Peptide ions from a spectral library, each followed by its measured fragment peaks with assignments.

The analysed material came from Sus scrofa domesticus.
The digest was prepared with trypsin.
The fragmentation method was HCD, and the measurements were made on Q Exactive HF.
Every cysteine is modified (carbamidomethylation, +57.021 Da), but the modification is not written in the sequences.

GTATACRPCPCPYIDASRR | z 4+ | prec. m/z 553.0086
[684.318,100%] (y17+++)
[660.639,94%] (y16+++)
[626.956,72%] (y15+++)
[245.148,55%] (y4++)
[603.611,49%] (y14+++ 13C)
[489.264,41%] (y8++)
[746.342,39%] (y12++)
[603.278,38%] (y14+++)
[175.119,27%] (y1)
[617.804,24%] (y10++)
[678.315,20%]
[212.104,20%] (b3-H2O)
[159.077,19%] (b2)
[960.494,17%] (y8-NH3)
[258.091,16%] (int PC)
[604.302,14%]
[587.292,14%] (y5-NH3)
[233.128,13%] (int PY-CO)
[173.092,13%] (int TA)
[230.095,11%] (int PC-CO)
[167.082,10%]
[977.519,10%] (y8)
[663.968,9%]
[700.381,9%] (y6-NH3)
[300.112,9%]
[817.349,8%]
[654.637,8%]
[548.758,8%]
[549.933,8%] (y13+++)
[472.262,7%] (y4-NH3)
[645.259,7%]
[717.404,7%] (y6)
[155.082,7%] (int TA-H2O)
[821.424,6%]
[1003.399,6%]
[574.227,6%] (int CRPC)
[544.257,6%]
[597.604,6%]
[605.323,6%]
[896.393,6%] (b16++)
[931.921,6%]
[1562.641,6%]
[912.386,5%]
[617.268,5%]
[645.965,5%]
[902.341,5%]
[1491.632,5%]
[388.176,5%] (int ACR)
[959.523,5%]
[560.264,5%]
[1074.413,5%]
[184.109,5%]
[546.227,5%]
[818.341,5%]
[630.294,5%]
[874.355,5%]
[815.887,5%] (y13-NH3++)
[903.379,5%]
[359.203,4%] (y6++)
[549.009,4%]
[261.124,4%] (int PY)
[586.306,4%] (y5-H2O)
[569.284,4%]
[313.152,4%] (b4-H2O)
Confidence: very strong

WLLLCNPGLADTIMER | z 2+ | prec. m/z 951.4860
[1102.558,100%] (y10)
[300.171,61%] (b2)
[272.176,44%] (a2)
[1376.631,41%] (y12)
[413.256,30%] (b3)
[1216.601,29%] (y11)
[649.334,29%] (y5)
[1489.715,20%] (y13)
[835.399,16%] (y7)
[1005.504,15%] (y9)
[255.149,13%]
[1603.802,12%] (y14 13C)
[1602.803,10%] (y14)
[764.359,10%] (y6)
[175.119,10%] (y1)
[948.480,8%] (y8)
[159.092,8%] (imm(W))
[227.176,7%] (int LL)
[435.202,7%] (y3)
[551.781,7%] (y10++)
[275.081,7%] (int CN)
[387.206,6%] (int LLC)
[1233.662,6%]
[520.290,6%]
[1199.576,6%] (y11-NH3)
[460.199,5%]
[704.415,5%]
[368.233,5%]
[199.181,5%] (int LL-CO)
[274.123,5%] (int LC)
[1085.540,5%] (y10-NH3)
[200.144,5%]
[526.341,4%] (b4)
[454.229,4%] (int PGLAD)
[283.144,4%]
[1359.598,4%] (y12-NH3)
[213.088,4%]
[388.165,4%] (int LCN)
[227.154,4%]
[573.285,4%]
[441.257,4%]
[304.162,3%] (y2)
[187.087,3%]
[821.501,3%]
[369.192,3%]
[1379.625,3%]
[803.478,3%]
[1084.553,3%] (y10-H2O)
[360.157,3%]
[783.388,3%] (b6-NH3)
[708.415,3%]
[481.319,3%]
[1105.550,3%]
[482.278,3%]
[1198.581,3%] (y11-H2O)
[498.345,3%] (a4)
[133.043,3%] (imm(C(cam)))
[633.370,2%]
[170.060,2%]
[670.305,2%]
[548.288,2%] (y4)
[352.166,2%]
[198.128,2%]
[878.525,2%]
Confidence: very strong